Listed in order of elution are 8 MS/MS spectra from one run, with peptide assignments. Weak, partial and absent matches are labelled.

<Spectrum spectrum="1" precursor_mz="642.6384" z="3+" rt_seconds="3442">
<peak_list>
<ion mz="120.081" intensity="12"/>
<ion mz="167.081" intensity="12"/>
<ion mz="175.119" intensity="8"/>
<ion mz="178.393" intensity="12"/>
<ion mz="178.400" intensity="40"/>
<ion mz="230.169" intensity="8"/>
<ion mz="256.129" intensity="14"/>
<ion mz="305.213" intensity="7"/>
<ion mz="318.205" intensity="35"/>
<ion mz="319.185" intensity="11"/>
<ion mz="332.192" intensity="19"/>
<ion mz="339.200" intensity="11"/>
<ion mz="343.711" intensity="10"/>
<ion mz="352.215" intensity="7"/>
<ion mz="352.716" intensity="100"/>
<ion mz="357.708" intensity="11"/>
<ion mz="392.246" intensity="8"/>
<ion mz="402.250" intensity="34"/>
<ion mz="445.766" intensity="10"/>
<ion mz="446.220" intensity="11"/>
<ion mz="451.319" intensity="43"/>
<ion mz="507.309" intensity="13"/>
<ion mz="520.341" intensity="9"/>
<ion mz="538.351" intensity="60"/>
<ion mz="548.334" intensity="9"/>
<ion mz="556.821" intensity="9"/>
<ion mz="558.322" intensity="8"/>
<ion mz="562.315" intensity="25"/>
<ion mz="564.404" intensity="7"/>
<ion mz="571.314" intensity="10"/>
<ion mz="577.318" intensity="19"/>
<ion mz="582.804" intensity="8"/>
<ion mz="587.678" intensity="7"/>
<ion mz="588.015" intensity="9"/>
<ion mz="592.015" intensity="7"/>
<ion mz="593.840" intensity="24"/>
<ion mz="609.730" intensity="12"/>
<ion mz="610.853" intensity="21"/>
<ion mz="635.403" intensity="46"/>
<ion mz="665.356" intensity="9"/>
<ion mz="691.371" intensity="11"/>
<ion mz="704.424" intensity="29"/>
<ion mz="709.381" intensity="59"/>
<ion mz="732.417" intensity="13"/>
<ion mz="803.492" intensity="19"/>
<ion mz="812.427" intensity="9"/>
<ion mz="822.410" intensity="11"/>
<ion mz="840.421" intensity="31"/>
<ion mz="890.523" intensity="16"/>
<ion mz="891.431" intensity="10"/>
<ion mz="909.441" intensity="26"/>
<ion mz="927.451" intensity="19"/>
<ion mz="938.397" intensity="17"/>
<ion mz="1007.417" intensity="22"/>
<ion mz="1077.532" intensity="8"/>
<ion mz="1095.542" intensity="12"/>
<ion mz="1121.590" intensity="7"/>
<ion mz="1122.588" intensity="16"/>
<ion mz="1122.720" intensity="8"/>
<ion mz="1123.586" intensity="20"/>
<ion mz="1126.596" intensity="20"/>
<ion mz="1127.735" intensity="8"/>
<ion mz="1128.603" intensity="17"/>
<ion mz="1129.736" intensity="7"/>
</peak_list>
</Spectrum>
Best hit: [+304.2071]-STS[+79.9663]FMSVS[+79.9663]PSK[+304.2071]
Confidence: medium
Runners-up: [+304.2071]-ST[+79.9663]SFMSVS[+79.9663]PSK[+304.2071] [very low]
The fragments leave the site open.
Species: Homo sapiens
Ion assignments (first sequence): {"120.08": "immonium F", "305.21": "tag ion", "318.21": "y3++", "352.72": "y4-H3PO4++", "392.25": "b1+", "402.25": "y5-H3PO4++", "445.77": "y6-H3PO4++", "451.32": "y1+", "520.34": "y2-H2O+", "538.35": "y2+", "562.32": "b3-H3PO4+", "635.40": "y3+", "704.42": "y4-H3PO4+", "709.38": "b4-H3PO4+", "803.49": "y5-H3PO4+", "840.42": "b5-H3PO4+", "890.52": "y6-H3PO4+", "927.45": "b6-H3PO4+", "938.40": "b5+", "1007.42": "b6-H2O+"}

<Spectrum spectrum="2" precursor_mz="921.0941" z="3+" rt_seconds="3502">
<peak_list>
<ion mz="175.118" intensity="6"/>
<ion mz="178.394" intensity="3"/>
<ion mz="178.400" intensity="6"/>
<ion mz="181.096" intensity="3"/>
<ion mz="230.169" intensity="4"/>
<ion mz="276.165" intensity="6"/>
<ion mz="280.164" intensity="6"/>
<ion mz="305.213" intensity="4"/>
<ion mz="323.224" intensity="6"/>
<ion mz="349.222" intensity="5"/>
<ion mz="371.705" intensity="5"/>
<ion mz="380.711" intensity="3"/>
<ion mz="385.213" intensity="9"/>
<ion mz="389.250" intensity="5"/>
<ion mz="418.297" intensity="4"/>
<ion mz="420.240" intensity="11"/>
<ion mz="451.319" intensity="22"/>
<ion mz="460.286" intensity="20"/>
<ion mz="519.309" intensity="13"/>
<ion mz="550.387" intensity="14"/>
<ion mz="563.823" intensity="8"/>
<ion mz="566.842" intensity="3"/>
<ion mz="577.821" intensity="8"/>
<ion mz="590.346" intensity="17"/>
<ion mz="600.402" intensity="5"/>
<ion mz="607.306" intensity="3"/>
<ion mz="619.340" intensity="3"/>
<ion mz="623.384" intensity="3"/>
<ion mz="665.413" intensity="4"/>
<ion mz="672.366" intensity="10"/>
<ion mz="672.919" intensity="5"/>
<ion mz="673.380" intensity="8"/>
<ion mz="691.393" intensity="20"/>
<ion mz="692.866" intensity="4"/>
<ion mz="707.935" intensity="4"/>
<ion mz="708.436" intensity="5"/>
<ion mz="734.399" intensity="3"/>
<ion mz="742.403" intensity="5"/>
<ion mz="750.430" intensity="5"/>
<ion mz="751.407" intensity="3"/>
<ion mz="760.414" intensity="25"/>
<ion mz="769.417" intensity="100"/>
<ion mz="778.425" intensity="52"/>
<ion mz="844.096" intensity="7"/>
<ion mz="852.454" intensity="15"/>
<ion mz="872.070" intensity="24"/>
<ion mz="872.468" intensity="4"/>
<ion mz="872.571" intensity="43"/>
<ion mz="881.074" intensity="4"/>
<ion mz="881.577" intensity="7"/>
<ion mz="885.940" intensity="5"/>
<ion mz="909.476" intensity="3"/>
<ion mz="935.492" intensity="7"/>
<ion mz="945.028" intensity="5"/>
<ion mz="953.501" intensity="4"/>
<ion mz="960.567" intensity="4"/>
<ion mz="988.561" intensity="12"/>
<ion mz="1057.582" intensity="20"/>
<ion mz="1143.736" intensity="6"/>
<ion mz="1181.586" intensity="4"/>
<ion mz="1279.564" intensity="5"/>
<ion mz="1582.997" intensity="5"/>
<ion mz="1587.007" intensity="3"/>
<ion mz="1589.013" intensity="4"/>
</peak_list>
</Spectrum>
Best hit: [+304.2071]-DVATSPIS[+79.9663]PTENNTT[+79.9663]PPDALTR
Confidence: fairly high
Molecular formula: C104[13C]7H184N28[15N]2O47P2
Precursor mass error: +0.9 ppm
Bond coverage: 13 of 21
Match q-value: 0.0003
Species: Homo sapiens
Ion assignments: {"175.12": "y1+", "276.17": "y2+", "305.21": "tag ion", "385.21": "y7++", "389.25": "y3+", "420.24": "b1+", "460.29": "y4+", "519.31": "b2+", "590.35": "b3+", "672.37": "y6+", "673.38": "b4-H2O+", "691.39": "b4+", "750.43": "a5+", "751.41": "y7-H2O+", "760.41": "b5-H2O+", "769.42": "y7+", "778.43": "b5+", "852.45": "y8-H3PO4+", "953.50": "y9-H3PO4+", "960.57": "a7+", "988.56": "b7+", "1057.58": "b8-H3PO4+", "1181.59": "y11-H3PO4+", "1279.56": "y11+"}

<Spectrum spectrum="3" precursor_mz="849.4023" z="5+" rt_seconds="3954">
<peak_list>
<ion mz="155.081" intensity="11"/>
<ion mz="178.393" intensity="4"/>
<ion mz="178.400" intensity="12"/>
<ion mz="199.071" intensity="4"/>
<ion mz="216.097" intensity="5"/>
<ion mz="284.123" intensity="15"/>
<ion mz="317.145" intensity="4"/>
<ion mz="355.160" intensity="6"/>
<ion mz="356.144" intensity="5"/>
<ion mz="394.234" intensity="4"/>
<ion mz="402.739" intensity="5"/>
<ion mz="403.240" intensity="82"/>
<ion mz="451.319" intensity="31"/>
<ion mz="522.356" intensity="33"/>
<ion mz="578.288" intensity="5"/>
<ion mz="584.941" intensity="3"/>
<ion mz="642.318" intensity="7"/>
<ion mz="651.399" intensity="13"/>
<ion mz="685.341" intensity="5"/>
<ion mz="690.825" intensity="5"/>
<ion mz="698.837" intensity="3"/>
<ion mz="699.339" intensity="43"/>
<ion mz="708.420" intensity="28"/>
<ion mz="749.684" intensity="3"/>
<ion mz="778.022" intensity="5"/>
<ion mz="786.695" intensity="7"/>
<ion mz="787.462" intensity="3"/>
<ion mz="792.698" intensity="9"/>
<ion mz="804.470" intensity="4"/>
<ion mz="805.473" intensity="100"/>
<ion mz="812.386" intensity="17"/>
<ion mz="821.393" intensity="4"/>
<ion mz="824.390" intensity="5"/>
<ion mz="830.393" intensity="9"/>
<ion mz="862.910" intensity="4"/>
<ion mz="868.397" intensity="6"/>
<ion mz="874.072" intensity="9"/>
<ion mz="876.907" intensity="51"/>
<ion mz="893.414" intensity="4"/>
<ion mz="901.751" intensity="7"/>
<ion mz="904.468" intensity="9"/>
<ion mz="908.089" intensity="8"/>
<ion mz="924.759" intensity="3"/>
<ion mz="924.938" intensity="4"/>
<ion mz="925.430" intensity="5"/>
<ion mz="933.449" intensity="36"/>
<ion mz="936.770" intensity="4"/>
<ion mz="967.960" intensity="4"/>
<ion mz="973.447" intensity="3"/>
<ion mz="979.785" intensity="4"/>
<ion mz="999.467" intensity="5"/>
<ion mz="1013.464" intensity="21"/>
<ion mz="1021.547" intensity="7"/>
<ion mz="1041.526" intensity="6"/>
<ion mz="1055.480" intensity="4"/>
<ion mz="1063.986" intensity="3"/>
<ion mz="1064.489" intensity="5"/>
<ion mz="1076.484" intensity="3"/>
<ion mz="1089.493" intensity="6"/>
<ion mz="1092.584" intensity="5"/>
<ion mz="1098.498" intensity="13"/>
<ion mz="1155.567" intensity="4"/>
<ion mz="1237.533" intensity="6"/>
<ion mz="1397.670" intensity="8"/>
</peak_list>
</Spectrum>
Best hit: [+304.2071]-ENENIHNQNPEELC[+57.0215]TS[+79.9663]PTLMTSQVASEPGEAK[+304.2071]
Confidence: fairly high
Runners-up: [+304.2071]-ENENIHNQNPEELC[+57.0215]TSPTLMTS[+79.9663]QVASEPGEAK[+304.2071] [very low]
The fragments leave the site open.
Molecular formula: C161[13C]14H283N44[15N]4O67PS2
Precursor mass error: +0.2 ppm
Bond coverage: 17 of 31
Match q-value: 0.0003
Species: Homo sapiens
Ion assignments (first sequence): {"155.08": "internal PG", "216.10": "internal SQ", "284.12": "internal EPG", "317.15": "internal TSQ", "355.16": "internal PGEA", "356.14": "internal PEE", "394.23": "y5-H2O++", "403.24": "y5++", "451.32": "y1+", "522.36": "y2+", "578.29": "b7++", "642.32": "b8++", "651.40": "y3+", "690.83": "b9-NH3++", "699.34": "b9++", "708.42": "y4+", "787.46": "y5-H2O+", "805.47": "y5+", "812.39": "b11++", "868.40": "b12-NH3++", "876.91": "b12++", "904.47": "b5+", "924.94": "b13-NH3++", "933.45": "b13++", "1013.46": "b14++", "1021.55": "y7+", "1041.53": "b6+", "1055.48": "b15-NH3++", "1063.99": "b15++", "1064.49": "b15++ 13C", "1092.58": "y8+", "1098.50": "b16-H3PO4++", "1155.57": "b7+", "1237.53": "b18-H2O++", "1397.67": "b9+"}

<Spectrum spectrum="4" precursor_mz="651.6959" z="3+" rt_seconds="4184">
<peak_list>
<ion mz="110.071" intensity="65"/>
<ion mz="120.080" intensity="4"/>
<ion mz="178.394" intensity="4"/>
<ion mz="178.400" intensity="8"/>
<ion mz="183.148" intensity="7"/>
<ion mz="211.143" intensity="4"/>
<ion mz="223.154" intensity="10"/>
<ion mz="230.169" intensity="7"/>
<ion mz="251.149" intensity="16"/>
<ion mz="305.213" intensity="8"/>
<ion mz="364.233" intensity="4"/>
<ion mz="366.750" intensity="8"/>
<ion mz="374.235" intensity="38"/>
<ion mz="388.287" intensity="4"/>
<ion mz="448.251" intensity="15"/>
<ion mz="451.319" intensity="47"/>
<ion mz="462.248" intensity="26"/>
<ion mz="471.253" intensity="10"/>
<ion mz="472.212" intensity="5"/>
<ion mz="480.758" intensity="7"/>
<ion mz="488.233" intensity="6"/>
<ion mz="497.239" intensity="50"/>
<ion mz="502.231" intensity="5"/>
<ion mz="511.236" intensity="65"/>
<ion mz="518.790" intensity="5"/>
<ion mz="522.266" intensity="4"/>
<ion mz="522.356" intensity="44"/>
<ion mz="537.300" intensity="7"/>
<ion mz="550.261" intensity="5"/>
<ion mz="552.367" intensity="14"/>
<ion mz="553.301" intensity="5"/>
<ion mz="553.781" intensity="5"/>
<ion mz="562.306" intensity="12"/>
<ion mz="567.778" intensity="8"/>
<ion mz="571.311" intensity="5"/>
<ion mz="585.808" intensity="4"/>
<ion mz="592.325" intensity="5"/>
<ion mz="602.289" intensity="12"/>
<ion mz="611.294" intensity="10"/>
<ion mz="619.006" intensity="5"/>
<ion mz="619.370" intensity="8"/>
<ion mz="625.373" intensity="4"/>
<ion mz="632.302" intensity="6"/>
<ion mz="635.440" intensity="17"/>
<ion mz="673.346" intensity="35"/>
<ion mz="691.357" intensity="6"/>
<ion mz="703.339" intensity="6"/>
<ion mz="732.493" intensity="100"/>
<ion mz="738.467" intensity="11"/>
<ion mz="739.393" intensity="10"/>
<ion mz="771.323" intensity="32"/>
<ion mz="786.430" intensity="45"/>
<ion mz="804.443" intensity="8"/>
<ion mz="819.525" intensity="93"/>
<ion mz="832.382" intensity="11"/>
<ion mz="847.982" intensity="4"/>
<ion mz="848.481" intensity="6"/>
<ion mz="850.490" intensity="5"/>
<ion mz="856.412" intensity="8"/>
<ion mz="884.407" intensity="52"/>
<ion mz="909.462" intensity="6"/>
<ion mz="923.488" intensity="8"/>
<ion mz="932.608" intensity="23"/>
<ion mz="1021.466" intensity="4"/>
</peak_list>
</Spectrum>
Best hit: [+304.2071]-S[+79.9663]PSDLHISPLAK[+304.2071]
Confidence: high
Molecular formula: C72[13C]14H144N17[15N]4O27P
Precursor mass error: +1.5 ppm
Bond coverage: 9 of 11
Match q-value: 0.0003
Species: Homo sapiens
Ion assignments: {"110.07": "immonium H", "183.15": "internal PL-CO", "211.14": "internal PL", "223.15": "internal LH-CO", "251.15": "internal LH", "305.21": "tag ion", "364.23": "internal LHI", "366.75": "y4++", "451.32": "y1+", "462.25": "b6-H3PO4++", "472.21": "b1+", "502.23": "b6-H2O++", "511.24": "b6++", "518.79": "b7-H3PO4++", "522.36": "y2+", "550.26": "internal PSDLH", "562.31": "b8-H3PO4++", "567.78": "b7++", "602.29": "b8-H2O++", "611.29": "b8++", "635.44": "y3+", "673.35": "b4-H3PO4+", "732.49": "y4+", "771.32": "b4+", "786.43": "b5-H3PO4+", "819.53": "y5+", "856.41": "a5+", "884.41": "b5+", "923.49": "b6-H3PO4+", "932.61": "y6+", "1021.47": "b6+"}

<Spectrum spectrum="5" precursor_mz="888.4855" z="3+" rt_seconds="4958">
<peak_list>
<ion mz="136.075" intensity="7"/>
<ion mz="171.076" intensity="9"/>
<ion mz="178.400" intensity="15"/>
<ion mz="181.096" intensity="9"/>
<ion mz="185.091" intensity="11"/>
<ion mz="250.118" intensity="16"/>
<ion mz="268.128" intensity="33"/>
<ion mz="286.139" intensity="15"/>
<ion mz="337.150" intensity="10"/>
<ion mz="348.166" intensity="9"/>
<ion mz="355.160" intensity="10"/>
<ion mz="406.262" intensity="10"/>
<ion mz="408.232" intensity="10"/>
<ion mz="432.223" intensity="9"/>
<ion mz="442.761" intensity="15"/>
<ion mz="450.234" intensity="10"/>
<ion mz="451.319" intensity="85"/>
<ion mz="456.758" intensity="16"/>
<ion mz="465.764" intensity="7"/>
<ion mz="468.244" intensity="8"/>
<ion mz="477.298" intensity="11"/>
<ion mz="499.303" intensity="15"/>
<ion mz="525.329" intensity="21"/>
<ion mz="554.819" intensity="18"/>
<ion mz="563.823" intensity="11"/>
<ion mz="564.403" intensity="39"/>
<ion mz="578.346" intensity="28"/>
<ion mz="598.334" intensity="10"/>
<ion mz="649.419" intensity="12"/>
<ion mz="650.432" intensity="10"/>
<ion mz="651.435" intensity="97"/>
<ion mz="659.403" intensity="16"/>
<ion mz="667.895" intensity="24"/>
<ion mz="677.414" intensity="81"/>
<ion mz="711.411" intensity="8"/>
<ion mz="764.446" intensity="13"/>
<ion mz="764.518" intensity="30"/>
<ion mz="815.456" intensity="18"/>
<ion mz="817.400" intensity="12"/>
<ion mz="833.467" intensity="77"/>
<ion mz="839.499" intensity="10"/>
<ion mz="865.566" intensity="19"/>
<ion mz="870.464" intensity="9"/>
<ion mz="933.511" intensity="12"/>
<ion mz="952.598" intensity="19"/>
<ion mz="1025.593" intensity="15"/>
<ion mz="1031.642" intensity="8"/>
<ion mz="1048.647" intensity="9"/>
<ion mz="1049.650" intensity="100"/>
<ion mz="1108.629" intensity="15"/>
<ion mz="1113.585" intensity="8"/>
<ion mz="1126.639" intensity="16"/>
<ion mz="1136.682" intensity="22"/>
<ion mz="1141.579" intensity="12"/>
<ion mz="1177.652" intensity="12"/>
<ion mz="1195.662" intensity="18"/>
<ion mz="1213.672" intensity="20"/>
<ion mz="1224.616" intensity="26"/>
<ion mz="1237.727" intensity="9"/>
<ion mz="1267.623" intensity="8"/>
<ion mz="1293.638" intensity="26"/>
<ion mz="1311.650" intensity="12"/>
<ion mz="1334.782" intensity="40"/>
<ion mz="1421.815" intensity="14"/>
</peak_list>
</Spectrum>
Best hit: [+304.2071]-TATVSS[+79.9663]PLTSPTSPSTLSLK[+304.2071]
Confidence: high
Molecular formula: C101[13C]14H198N23[15N]4O41P
Precursor mass error: +0.7 ppm
Bond coverage: 17 of 19
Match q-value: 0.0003
Species: Homo sapiens
Ion assignments: {"185.09": "internal SP", "268.13": "internal TSP-H2O", "286.14": "internal TSP", "406.26": "b1+", "451.32": "y1+", "477.30": "b2+", "525.33": "y7++", "564.40": "y2+", "578.35": "b3+", "649.42": "a4+", "651.44": "y3+", "659.40": "b4-H2O+", "667.90": "y10++", "677.41": "b4+", "711.41": "y11++", "764.45": "b5+", "764.52": "y4+", "833.47": "b6-H3PO4+", "865.57": "y5+", "952.60": "y6+", "1031.64": "y7-H2O+", "1049.65": "y7+", "1113.59": "a8+", "1136.68": "y8+", "1141.58": "b8+", "1224.62": "b9-H2O+", "1237.73": "y9+", "1311.65": "b10-H2O+", "1334.78": "y10+", "1421.82": "y11+"}

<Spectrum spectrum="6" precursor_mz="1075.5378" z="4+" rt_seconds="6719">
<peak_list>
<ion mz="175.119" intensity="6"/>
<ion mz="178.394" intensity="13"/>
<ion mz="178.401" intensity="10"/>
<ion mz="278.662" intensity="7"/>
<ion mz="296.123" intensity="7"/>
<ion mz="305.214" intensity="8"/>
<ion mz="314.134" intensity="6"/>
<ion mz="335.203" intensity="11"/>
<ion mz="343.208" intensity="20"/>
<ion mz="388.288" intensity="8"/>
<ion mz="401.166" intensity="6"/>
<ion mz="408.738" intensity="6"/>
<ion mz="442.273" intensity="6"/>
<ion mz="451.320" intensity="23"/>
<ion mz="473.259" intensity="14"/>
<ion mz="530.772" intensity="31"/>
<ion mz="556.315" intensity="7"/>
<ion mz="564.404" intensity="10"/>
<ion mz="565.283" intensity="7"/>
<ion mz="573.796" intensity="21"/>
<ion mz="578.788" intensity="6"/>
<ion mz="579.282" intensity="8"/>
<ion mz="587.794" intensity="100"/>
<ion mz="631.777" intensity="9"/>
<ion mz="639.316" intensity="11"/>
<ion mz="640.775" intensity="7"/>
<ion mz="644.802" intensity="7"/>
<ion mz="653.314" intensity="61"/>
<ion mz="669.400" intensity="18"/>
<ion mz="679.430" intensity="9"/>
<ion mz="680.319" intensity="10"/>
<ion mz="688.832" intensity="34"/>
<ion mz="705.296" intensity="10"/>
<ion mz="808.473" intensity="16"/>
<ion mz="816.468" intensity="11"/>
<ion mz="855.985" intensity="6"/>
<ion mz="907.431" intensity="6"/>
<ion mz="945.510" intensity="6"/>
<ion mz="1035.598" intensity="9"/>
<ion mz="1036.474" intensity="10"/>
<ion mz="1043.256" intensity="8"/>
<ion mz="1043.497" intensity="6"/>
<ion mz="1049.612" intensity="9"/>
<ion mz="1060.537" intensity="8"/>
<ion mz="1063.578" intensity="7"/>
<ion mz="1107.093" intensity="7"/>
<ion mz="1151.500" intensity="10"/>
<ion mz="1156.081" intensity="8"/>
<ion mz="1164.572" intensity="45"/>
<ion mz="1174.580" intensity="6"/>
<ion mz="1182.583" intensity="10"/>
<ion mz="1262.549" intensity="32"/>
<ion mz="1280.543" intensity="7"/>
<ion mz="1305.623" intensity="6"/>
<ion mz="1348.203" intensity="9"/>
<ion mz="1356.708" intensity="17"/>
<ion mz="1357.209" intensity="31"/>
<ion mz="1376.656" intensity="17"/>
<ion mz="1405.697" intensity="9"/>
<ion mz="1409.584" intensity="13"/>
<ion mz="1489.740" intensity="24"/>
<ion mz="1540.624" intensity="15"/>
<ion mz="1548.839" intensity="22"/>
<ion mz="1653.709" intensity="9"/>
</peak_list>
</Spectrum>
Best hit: [+304.2071]-HNLFEDNMALPSESVSSLTDLK[+304.2071]PPTGSNQAS[+79.9663]PAR
Confidence: medium
Runners-up: [+304.2071]-HNLFEDNMALPSESVSSLTDLK[+304.2071]PPTGS[+79.9663]NQASPAR [very low]
The fragments leave the site open.
Species: Homo sapiens
Ion assignments (first sequence): {"175.12": "y1+", "278.66": "b2++", "296.12": "internal PSE-H2O", "305.21": "tag ion", "314.13": "internal PSE", "335.20": "b3++", "343.21": "y3+", "401.17": "internal PSES", "408.74": "b4++", "442.27": "b1+", "473.26": "b5++", "530.77": "b6++", "556.32": "b2+", "578.79": "b7-H2O++", "579.28": "b7-NH3++", "587.79": "b7++", "631.78": "y12++", "644.80": "b8-NH3++", "653.31": "b8++", "669.40": "b3+", "680.32": "b9-NH3++", "688.83": "b9++", "816.47": "b4+", "945.51": "b5+", "1060.54": "b6+", "1063.58": "y18-H3PO4++", "1107.09": "y19-H3PO4++", "1156.08": "y19++", "1164.57": "y12-H3PO4+", "1174.58": "b7+", "1262.55": "y12+", "1305.62": "b8+", "1356.71": "y24-H3PO4++", "1357.21": "y24-H3PO4++ 13C", "1376.66": "b9+", "1405.70": "y24++", "1489.74": "b10+"}

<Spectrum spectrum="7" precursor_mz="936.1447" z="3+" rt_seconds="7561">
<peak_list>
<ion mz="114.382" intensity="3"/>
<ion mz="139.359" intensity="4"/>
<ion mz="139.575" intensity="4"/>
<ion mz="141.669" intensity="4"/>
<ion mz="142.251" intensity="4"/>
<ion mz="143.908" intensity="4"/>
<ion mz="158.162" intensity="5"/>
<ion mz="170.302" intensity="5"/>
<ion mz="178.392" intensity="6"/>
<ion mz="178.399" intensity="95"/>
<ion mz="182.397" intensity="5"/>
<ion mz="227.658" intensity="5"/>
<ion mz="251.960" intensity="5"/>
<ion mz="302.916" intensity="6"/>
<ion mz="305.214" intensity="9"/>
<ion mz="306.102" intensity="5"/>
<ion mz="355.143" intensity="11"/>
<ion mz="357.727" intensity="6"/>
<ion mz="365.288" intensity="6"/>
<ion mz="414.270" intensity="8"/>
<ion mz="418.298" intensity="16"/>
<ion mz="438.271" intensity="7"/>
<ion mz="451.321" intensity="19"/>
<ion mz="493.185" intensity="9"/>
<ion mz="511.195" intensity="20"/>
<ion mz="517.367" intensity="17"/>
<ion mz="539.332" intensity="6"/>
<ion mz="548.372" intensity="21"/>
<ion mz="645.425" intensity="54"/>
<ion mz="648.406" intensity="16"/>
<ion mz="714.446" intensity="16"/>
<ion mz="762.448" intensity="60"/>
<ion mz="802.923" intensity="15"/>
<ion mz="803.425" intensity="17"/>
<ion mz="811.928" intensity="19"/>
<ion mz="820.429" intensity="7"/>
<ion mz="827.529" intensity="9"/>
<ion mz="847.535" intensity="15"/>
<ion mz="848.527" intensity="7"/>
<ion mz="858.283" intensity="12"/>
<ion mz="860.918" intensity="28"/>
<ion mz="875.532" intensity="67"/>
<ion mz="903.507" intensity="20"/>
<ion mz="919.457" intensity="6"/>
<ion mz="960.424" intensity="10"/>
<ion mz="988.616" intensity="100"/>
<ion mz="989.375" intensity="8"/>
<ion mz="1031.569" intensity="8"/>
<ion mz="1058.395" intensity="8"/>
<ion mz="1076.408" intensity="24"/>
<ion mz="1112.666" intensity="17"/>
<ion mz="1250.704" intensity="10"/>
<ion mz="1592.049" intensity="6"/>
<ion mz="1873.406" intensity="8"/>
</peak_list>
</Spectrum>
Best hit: [+304.2071]-LVMNLLPPC[+57.0215]SS[+79.9663]PSTIS[+79.9663]PPK[+304.2071]
Confidence: medium
Runners-up: [+304.2071]-LVMNLLPPC[+57.0215]S[+79.9663]SPSTIS[+79.9663]PPK[+304.2071] [very low]
The fragments leave the site open.
Species: Homo sapiens
Ion assignments (first sequence): {"305.21": "tag ion", "355.14": "internal PPC[+57.0215]", "357.73": "y4-H3PO4++", "414.27": "y5-H3PO4++", "418.30": "b1+", "438.27": "internal NLLP", "451.32": "y1+", "517.37": "b2+", "548.37": "y2+", "645.43": "y3+", "648.41": "b3+", "714.45": "y4-H3PO4+", "762.45": "b4+", "827.53": "y5-H3PO4+", "847.54": "a5+", "860.92": "y13-H3PO4++", "875.53": "b5+", "988.62": "b6+", "1112.67": "y8-H3PO4+"}

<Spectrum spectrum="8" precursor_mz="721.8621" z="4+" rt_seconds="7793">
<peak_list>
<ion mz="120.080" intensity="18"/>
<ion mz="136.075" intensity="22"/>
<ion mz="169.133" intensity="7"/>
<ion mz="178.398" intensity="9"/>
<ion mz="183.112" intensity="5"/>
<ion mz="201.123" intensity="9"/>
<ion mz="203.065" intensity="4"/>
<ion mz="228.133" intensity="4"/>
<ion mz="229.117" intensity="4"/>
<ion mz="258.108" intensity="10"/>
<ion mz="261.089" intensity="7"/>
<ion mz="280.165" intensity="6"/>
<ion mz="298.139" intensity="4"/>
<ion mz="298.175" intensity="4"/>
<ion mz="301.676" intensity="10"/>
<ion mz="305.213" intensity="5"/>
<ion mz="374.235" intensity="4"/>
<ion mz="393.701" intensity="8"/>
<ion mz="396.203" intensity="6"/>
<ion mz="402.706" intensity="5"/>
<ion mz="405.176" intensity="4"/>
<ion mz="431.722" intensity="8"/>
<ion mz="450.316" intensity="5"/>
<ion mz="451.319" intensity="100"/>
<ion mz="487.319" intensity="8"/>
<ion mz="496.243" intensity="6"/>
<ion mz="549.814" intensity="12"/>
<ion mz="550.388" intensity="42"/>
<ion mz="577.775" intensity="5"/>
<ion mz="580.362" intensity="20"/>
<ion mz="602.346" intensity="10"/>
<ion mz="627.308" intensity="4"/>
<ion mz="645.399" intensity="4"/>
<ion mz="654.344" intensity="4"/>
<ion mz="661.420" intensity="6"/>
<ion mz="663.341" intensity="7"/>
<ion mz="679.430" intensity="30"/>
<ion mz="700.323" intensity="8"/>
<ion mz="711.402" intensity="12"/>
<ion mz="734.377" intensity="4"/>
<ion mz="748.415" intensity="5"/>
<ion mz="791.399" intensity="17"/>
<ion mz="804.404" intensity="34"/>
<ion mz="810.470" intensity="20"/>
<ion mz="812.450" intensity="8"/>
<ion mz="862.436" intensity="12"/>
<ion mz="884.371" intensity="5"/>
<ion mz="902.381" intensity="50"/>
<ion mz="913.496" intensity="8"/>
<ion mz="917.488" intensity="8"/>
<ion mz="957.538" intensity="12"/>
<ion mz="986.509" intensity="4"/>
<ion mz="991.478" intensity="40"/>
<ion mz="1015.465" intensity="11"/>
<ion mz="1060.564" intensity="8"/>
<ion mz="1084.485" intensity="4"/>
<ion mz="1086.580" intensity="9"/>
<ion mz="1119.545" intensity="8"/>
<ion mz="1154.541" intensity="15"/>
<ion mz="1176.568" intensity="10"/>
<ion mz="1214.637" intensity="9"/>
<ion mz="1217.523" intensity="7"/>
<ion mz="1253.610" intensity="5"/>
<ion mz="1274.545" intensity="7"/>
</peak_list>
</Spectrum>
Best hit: [+304.2071]-S[+79.9663]LDSDLSDGPVTVQEFMEVK[+304.2071]
Confidence: high
Molecular formula: C110[13C]14H201N24[15N]4O45PS
Precursor mass error: +2.9 ppm
Bond coverage: 12 of 19
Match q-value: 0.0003
Species: Homo sapiens
Ion assignments: {"120.08": "immonium F", "183.11": "internal LS-H2O", "201.12": "internal LS", "203.07": "internal DS", "228.13": "internal VQ", "229.12": "internal LD", "258.11": "internal QE", "261.09": "internal ME", "280.17": "internal PVT-H2O", "298.18": "internal PVT", "305.21": "tag ion", "405.18": "internal QEF", "451.32": "y1+", "487.32": "b2-H3PO4+", "550.39": "y2+", "602.35": "b3-H3PO4+", "654.34": "internal PVTVQE", "661.42": "y3-H2O+", "679.43": "y3+", "700.32": "b3+", "748.42": "y10-H2O++", "804.40": "b5-H3PO4+", "810.47": "y4+", "884.37": "b5-H2O+", "902.38": "b5+", "917.49": "b6-H3PO4+", "957.54": "y5+", "1015.47": "b6+", "1084.49": "b7-H2O+", "1086.58": "y6+", "1119.55": "b8-H3PO4+", "1176.57": "b9-H3PO4+", "1214.64": "y7+", "1217.52": "b8+", "1274.55": "b9+"}

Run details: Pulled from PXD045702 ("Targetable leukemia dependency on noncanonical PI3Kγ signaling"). Sample from Homo sapiens. Recorded for this sample: extract: phosphopeptide enrichment (Fe-NTA). Proteins were proteolysed with trypsin. Run on Orbitrap Fusion Lumos, fragmented with HCD.